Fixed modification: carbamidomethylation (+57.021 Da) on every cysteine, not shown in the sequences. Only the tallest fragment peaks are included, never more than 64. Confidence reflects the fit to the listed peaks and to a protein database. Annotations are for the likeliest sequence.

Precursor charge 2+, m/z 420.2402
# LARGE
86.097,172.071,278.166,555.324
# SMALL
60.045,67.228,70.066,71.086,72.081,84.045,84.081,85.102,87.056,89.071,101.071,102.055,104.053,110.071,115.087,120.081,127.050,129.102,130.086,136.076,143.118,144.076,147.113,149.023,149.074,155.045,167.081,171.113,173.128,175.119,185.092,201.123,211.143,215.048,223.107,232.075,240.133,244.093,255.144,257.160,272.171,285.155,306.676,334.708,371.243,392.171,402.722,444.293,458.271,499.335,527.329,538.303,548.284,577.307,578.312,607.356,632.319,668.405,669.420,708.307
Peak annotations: {"y1 +R": 175.119, "y2 +P": 272.171, "y3 +V": 371.243, "y4 +S": 458.271, "y5 +P": 555.324, "y5++": 278.166, "y6 +L": 668.405, "y6++": 334.708, "b2 +GN": 172.071, "b3 +L": 285.155, "y2-NH3": 255.144, "y5-NH3": 538.303, "b2-NH3": 155.045, "a2": 144.076, "a3": 257.160, "int PS-H2O": 167.081, "int PS": 185.092, "int LP": 211.143, "immonium S": 60.045, "immonium P": 70.066, "immonium V": 72.081, "immonium L/I": 86.097, "immonium N": 87.056}
Match: GNLPSVPR
How sure: very high, 99%
Alternatives: nothing close
PTMs: none | Molecular formula: C36H62N12O11 | Monoisotopic mass: 838.4661 Da | Bonds covered: 6 of 7 | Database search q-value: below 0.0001 | Observed mass: 838.466 Da | Order not shown by the fragments: G1-N2

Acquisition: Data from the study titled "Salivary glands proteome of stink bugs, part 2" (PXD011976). The sample material stems from Nezara viridula. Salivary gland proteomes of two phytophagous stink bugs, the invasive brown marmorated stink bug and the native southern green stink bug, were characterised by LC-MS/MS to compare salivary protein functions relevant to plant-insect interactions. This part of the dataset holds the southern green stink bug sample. Protein cleavage by trypsin. Acquisition instrument: Q Exactive Plus.